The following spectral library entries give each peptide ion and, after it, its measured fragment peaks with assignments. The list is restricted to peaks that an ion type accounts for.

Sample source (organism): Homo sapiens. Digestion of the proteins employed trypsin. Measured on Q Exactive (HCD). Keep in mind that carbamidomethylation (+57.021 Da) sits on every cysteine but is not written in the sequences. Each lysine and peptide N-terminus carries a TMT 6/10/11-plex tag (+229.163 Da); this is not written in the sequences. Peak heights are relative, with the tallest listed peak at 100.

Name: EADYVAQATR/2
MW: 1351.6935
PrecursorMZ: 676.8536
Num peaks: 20
101.07 14 imm. Q
102.06 5 imm. E
112.09 16 imm. R-NH3
136.08 17 imm. Y
158.09 25 y1-NH3
175.12 80 y1
230.17 100 whole tag
259.14 9 y2-NH3
276.17 4 y2
330.18 5 y3-NH3
331.22 14 a1
359.21 20 b1
430.25 6 b2
545.28 42 b3
708.34 31 b4
807.41 19 b5
808.43 28 y7
878.45 14 b6
994.49 8 y9
1006.50 5 b7
Assignment confidence: 0.99